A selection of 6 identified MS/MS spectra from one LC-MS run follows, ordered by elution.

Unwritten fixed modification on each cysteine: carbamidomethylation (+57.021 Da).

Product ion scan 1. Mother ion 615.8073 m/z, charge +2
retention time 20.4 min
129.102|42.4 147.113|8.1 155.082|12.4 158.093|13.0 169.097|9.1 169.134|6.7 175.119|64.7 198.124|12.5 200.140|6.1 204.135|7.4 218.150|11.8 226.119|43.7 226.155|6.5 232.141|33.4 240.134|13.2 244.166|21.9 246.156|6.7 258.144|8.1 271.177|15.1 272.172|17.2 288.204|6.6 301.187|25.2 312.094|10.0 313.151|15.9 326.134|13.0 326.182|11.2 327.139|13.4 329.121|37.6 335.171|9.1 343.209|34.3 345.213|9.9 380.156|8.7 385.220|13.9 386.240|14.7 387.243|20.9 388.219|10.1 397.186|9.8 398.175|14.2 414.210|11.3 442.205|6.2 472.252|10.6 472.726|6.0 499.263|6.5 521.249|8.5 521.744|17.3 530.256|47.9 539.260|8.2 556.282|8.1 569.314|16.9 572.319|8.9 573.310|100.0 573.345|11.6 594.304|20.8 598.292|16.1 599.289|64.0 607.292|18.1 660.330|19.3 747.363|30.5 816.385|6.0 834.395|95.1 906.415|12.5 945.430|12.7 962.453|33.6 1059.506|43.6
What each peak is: 175.119 = y1 +R; 246.156 = y2 +A; 343.209 = y3 +P; 472.252 = y4 +E; 660.330 = y6 +ST; 747.363 = y7 +S; 834.395 = y8 +S; 962.453 = y9 +Q; 1059.506 = y10 +P; 530.256 = y10^2; 158.093 = y1-NH3; 326.182 = y3-NH3; 816.385 = y8-H2O; 945.430 = y9-NH3; 472.726 = y9-H2O^2; 521.249 = y10-H2O^2; 521.744 = y10-NH3^2; 607.292 = p-NH3^2; 169.097 = PA internal; 198.124 = PQ-CO internal; 226.119 = PQ internal; 313.151 = PQS internal
Call: (carb)-KPQSSSTEPAR (99%)
PTMs: carbamylation on the N-terminus
Molecular formula: C49H83N17O20
Calculated mass: 1229.6000 Da
Share of listed intensity explained: 44%

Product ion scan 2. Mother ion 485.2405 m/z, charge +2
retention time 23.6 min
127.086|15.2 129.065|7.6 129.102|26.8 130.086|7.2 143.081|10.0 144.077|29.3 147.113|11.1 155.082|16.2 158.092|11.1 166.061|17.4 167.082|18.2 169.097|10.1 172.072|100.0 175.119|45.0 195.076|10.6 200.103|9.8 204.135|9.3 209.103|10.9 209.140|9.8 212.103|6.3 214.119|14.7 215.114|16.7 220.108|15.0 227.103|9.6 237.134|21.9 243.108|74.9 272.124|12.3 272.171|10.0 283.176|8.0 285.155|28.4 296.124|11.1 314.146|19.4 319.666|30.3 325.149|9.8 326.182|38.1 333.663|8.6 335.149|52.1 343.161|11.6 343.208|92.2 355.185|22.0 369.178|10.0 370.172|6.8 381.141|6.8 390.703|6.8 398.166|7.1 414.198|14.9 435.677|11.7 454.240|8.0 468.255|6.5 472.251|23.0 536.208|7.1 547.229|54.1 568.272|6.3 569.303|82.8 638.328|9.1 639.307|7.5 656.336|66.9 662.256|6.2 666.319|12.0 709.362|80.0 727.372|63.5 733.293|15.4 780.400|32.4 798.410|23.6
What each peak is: 175.119 = y1 +R; 343.208 = y3 +PA; 472.251 = y4 +E; 569.303 = y5 +P; 285.155 = y5^2; 656.336 = y6 +S; 727.372 = y7 +A; 798.410 = y8 +A; 172.072 = b2 +(carb)-GA; 243.108 = b3 +A; 314.146 = b4 +A; 158.092 = y1-NH3; 326.182 = y3-NH3; 454.240 = y4-H2O; 638.328 = y6-H2O; 639.307 = y6-NH3; 319.666 = y6-H2O^2; 709.362 = y7-H2O; 355.185 = y7-H2O^2; 780.400 = y8-H2O; 390.703 = y8-H2O^2; 144.077 = a2; 215.114 = a3; 143.081 = AA internal; 169.097 = PA internal; 214.119 = AAA internal; 227.103 = PE internal
Call: (carb)-GAAASPEPAR (99%)
PTMs: carbamylation on the N-terminus
Molecular formula: C39H64N14O15
Calculated mass: 968.4676 Da
Share of listed intensity explained: 66%

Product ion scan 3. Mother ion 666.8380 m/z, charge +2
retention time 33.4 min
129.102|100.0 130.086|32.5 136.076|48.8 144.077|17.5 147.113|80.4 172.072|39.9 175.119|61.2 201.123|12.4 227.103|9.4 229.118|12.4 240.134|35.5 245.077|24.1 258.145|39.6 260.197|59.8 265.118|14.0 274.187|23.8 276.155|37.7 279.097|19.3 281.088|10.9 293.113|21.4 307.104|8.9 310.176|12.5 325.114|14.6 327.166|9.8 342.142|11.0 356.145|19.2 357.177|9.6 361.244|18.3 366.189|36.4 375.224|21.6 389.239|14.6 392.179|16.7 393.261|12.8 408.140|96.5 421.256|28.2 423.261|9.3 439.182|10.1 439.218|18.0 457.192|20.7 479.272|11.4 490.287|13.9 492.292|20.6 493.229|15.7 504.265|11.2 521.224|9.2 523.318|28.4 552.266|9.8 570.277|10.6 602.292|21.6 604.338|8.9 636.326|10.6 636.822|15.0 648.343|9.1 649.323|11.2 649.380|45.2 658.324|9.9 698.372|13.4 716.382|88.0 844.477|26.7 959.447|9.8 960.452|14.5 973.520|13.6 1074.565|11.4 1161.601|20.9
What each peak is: 147.113 = y1 +K; 260.197 = y2 +L; 361.244 = y3 +T; 490.287 = y4 +E; 716.382 = y6 +PE; 844.477 = y7 +K; 973.520 = y8 +E; 1074.565 = y9 +T; 1161.601 = y10 +S; 172.072 = b1 +(carb)-Q; 129.102 = y1-H2O; 130.086 = y1-NH3; 698.372 = y6-H2O; 342.142 = b3-H2O; 144.077 = a1; 658.324 = p-NH3^2; 356.145 = PEE internal; 457.192 = PEET internal; 570.277 = PEETL internal
Call: (carb)-QSTEKPEETLK (99%)
PTMs: carbamylation on the N-terminus
Molecular formula: C55H93N15O23
Calculated mass: 1331.6569 Da
Share of listed intensity explained: 39%

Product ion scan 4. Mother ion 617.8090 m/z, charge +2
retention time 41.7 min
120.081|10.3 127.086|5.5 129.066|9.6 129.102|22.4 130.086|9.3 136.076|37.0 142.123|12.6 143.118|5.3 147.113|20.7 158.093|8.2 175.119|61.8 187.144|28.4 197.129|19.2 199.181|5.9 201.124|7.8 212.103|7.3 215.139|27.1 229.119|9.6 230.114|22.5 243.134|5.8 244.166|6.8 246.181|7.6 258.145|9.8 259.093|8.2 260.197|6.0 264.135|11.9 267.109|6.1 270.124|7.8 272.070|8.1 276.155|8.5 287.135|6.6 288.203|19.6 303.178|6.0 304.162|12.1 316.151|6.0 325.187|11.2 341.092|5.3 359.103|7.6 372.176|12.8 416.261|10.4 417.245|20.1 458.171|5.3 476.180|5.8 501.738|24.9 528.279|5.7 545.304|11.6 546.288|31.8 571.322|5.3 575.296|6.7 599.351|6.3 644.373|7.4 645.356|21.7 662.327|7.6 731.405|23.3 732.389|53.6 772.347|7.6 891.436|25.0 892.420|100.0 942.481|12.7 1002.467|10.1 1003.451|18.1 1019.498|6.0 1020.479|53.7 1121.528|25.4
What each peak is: 175.119 = y1 +R; 304.162 = y2 +Q(deam); 417.245 = y3 +I; 546.288 = y4 +E; 645.356 = y5 +V; 732.389 = y6 +S; 892.420 = y7 +C; 1020.479 = y8 +Q; 1121.528 = y9 +T; 215.139 = b2 +IT; 158.093 = y1-NH3; 287.135 = y2-NH3; 528.279 = y4-H2O; 1002.467 = y8-H2O; 1003.451 = y8-NH3; 501.738 = y8-H2O^2; 197.129 = b2-H2O; 325.187 = b3-H2O; 187.144 = a2; 201.124 = VE-CO internal; 212.103 = TQ-H2O internal; 229.119 = VE internal; 230.114 = TQ internal; 243.134 = EI internal; 316.151 = SVE internal; 372.176 = EIQ(deam) internal; 476.180 = CSVE internal
Call: ITQCSVEIQ(deam)R (99%)
PTMs: deamidation on Q9
Molecular formula: C50H87N15O19S
Calculated mass: 1233.6023 Da
Share of listed intensity explained: 61%

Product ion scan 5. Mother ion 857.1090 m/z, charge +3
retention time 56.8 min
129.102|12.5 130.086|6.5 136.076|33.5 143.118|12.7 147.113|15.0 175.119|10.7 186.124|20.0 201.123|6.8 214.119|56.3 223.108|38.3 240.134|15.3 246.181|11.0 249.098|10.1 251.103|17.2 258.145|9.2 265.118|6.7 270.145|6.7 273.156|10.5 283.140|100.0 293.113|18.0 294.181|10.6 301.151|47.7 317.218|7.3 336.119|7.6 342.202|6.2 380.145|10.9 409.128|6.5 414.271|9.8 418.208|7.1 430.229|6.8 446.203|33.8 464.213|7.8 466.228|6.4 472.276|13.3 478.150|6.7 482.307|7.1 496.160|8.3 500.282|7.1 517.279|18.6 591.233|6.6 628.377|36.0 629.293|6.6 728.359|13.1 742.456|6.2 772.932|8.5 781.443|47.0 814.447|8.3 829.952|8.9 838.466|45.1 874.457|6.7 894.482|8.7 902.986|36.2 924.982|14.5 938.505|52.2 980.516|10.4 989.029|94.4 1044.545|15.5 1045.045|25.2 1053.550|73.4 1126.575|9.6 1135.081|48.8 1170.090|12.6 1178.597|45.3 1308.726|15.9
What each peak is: 147.113 = y1 +K; 246.181 = y2 +V; 472.276 = y4 +PE; 628.377 = y5 +R; 814.447 = y7 +AD; 1308.726 = y12; 781.443 = y14^2 +PR; 838.466 = y15^2 +N; 902.986 = y16^2 +E; 938.505 = y17^2 +A; 989.029 = y18^2 +T; 1053.550 = y19^2 +E; 1135.081 = y20^2 +Y; 1178.597 = y21^2 +S; 214.119 = b2 +(carb)-GL; 301.151 = b3 +S; 464.213 = b4 +Y; 129.102 = y1-H2O; 130.086 = y1-NH3; 772.932 = y14-NH3^2; 829.952 = y15-NH3^2; 980.516 = y18-NH3^2; 1044.545 = y19-H2O^2; 1045.045 = y19-NH3^2; 1126.575 = y20-NH3^2; 1170.090 = y21-NH3^2; 283.140 = b3-H2O; 446.203 = b4-H2O; 186.124 = a2; 273.156 = a3; 201.123 = LS internal; 223.108 = SY-CO internal; 251.103 = SY internal; 265.118 = YE-CO internal; 293.113 = YE internal; 380.145 = SYE internal; 136.076 = immonium Y
Call: (carb)-GLSYETAENPRPVGQLADRPEVK (99%)
PTMs: carbamylation on the N-terminus
Molecular formula: C110H177N33O38
Calculated mass: 2568.2932 Da
Share of listed intensity explained: 81%

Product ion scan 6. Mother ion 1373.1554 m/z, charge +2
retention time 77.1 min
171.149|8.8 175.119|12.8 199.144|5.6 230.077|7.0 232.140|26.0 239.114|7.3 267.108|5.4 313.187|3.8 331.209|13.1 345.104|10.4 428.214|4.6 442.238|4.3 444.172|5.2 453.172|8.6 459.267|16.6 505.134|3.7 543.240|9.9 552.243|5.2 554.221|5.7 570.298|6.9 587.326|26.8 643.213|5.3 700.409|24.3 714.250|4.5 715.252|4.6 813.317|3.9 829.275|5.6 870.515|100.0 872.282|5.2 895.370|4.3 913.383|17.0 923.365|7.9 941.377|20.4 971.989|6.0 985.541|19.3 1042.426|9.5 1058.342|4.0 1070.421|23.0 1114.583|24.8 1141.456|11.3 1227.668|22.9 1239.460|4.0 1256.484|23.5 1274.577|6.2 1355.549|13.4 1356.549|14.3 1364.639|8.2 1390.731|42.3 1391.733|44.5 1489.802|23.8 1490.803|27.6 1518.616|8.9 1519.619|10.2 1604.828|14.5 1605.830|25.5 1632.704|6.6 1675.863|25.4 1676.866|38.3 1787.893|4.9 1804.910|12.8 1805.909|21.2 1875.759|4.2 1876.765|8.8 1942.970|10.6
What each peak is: 175.119 = y1 +R; 232.140 = y2 +G; 331.209 = y3 +V; 459.267 = y4 +Q; 587.326 = y5 +Q; 700.409 = y6 +I; 870.515 = y8 +GI; 985.541 = y9 +N(deam); 1114.583 = y10 +E; 1227.668 = y11 +I; 1390.731 = y12 +Y; 1489.802 = y13 +V; 1604.828 = y14 +D; 1675.863 = y15 +A; 1804.910 = y16 +E; 199.144 = b2 +VV; 313.187 = b3 +N; 428.214 = b4 +D; 543.240 = b5 +D; 941.377 = b8 +CTH; 1070.421 = b9 +E; 1141.456 = b10 +A; 1256.484 = b11 +D; 1355.549 = b12 +V; 1518.616 = b13 +Y; 1875.759 = b16 +IEN(deam); 442.238 = y4-NH3; 570.298 = y5-NH3; 1787.893 = y16-NH3; 923.365 = b8-H2O; 1239.460 = b11-NH3; 171.149 = a2; 913.383 = a8; 1042.426 = a9; 1364.639 = p-NH3^2; 230.077 = ND internal; 239.114 = TH internal; 267.108 = HE internal; 345.104 = NDD internal; 444.172 = VNDD internal; 453.172 = HEAD internal; 505.134 = NDDC internal; 1356.549 = b12+i; 1391.733 = y12+i; 1490.803 = y13+i; 1519.619 = b13+i; 1605.830 = y14+i; 1676.866 = y15+i; 1805.909 = y16+i; 1876.765 = b16+i
Call: VVNDDCTHEADVYIEN(deam)GIIQQVGR (90%)
PTMs: deamidation on N16
Molecular formula: C115H181N33O43S
Calculated mass: 2744.2712 Da
Share of listed intensity explained: 92%

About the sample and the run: In terms of species, the sample is from Homo sapiens. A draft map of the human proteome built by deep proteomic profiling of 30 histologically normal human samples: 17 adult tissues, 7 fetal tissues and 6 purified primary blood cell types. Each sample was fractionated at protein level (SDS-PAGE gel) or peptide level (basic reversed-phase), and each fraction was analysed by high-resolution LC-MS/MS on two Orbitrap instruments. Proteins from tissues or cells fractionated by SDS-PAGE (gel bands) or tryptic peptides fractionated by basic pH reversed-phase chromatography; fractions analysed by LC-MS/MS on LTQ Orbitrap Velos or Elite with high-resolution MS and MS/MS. Recorded for this sample: clinical group: histologically normal; time: fetal; material: brain; extract: basic reversed-phase peptide fractionation; method: basic reversed-phase fractionation, LTQ Orbitrap Elite; fraction: 17. Proteins were digested with trypsin. Fragmentation was carried out by HCD.